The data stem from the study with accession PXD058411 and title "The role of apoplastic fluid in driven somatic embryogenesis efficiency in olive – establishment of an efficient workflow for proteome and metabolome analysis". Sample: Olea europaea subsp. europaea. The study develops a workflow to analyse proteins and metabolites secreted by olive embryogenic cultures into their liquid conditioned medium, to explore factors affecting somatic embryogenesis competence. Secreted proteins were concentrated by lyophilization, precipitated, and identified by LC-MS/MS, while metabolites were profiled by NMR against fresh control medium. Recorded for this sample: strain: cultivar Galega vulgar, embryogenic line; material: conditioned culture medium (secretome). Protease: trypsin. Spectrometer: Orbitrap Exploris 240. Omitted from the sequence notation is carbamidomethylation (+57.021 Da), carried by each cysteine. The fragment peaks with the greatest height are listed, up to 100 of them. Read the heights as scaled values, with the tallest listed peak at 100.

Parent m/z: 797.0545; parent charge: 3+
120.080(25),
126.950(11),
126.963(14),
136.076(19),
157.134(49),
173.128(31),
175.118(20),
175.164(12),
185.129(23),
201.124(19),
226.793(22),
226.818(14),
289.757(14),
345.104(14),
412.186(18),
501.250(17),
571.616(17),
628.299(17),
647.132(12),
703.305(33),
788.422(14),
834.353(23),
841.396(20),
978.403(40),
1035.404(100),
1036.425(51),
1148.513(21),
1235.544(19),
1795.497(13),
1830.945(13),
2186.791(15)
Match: AIDDNVNVLSLSLGGSMSDYYR - 99%
Modifications: none
Chemical formula: C102H161N27O37S
Calculated mass: 2388.1267 Da
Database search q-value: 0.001
Protein match: Subtilisin-like protease (OLEA9_A038678, A0A8S0Q1I6)
Location: 269-290
Organism: Olea europaea
Stretches of unproven order: A1-I2, D3-V6, N7-V8, L9-L11, G15-S16, S18-D19
Labelled peaks:
- 136.076: imm. Y
- 157.134: a2
- 173.128: internal LS-CO
- 175.118: y1
- 185.129: b2
- 201.124: internal LS
- 345.104: internal DDN
- 501.250: y3
- 628.299: b6
- 703.305: y5
- 834.353: y6
- 841.396: b8
- 978.403: y8
- 1035.404: y9
- 1148.513: y10
- 1235.544: y11